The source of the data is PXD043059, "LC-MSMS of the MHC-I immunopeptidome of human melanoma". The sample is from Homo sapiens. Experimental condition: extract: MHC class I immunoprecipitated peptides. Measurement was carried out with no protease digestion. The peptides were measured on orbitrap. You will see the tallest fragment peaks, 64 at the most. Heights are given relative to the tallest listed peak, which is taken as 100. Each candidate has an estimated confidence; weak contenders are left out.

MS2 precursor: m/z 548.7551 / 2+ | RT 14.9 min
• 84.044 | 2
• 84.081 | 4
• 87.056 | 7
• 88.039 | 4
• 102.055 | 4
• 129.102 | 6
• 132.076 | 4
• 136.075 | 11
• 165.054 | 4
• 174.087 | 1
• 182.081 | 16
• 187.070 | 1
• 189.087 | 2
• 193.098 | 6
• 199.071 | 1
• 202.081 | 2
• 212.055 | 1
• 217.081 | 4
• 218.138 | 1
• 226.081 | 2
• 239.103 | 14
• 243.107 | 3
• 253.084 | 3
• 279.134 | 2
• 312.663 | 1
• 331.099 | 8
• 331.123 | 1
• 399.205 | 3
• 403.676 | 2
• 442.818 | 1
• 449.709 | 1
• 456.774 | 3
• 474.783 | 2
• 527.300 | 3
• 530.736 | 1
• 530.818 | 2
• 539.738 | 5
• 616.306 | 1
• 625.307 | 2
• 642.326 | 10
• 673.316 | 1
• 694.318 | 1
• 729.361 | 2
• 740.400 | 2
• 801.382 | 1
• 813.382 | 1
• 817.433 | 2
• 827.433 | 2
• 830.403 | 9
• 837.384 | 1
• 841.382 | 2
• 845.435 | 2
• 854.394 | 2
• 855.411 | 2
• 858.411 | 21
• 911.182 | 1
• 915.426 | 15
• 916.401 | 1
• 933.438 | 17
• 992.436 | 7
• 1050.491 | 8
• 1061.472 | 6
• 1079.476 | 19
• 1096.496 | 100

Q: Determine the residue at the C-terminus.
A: Y = tyrosine.

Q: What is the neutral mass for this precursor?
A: 1095.496 Da, i.e. (m/z − 1.00728) × 2.

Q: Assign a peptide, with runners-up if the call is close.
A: NQRKDSEGY (99%)

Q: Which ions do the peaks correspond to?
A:
precursor+ 1096.496
b7+ 858.411
y1+ 182.081
b8+ 915.426
y2+ 239.103
imm Y 136.075
b5+ 642.326
a7+ 830.403
a1+ 87.056
imm K-NH3 84.081
imm D 88.039
imm E 102.055
b4+ 527.300
b3+ 399.205
b2+ 243.107
b5-NH3+ 625.307
b6+ 729.361
b7-NH3+ 841.382
y7+ 854.394
b2-NH3+ 226.081
imm E-H2O 84.044
b5-H2O++ 312.663
b8-NH3++ 449.709
y7-NH3+ 837.384

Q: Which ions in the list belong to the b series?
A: b2, b3, b4, b5, b6, b7 and b8.

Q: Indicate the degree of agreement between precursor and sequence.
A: The deviation from the calculated m/z of 548.7545 is +1.0 ppm.

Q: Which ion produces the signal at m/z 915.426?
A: The peak at m/z 915.426 is assigned to b8+, which represents the first 8 residues (NQRKDSEG), charge 1+.

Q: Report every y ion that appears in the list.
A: y1, y2 and y7.